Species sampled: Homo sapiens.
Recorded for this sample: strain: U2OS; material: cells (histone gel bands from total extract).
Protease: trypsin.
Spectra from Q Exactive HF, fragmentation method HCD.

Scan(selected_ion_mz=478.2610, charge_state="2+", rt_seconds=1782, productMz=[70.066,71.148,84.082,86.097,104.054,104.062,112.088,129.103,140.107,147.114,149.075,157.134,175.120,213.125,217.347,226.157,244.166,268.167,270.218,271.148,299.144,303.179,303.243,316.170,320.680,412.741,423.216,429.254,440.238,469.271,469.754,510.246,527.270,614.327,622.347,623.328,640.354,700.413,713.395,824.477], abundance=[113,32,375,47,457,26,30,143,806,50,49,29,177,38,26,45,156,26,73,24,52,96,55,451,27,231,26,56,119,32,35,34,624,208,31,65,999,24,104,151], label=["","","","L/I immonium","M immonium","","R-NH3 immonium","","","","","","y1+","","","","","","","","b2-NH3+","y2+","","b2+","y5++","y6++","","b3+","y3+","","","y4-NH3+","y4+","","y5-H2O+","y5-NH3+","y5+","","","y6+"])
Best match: MK(+56.03)ISHQR
Posterior probability: 90%
Formula: C40H70N14O11S
Protein match: Polycomb complex protein BMI-1 (BMI1, P35226)
Protein positions: 234-240
Protein's organism: Homo sapiens
Order taken from the database: none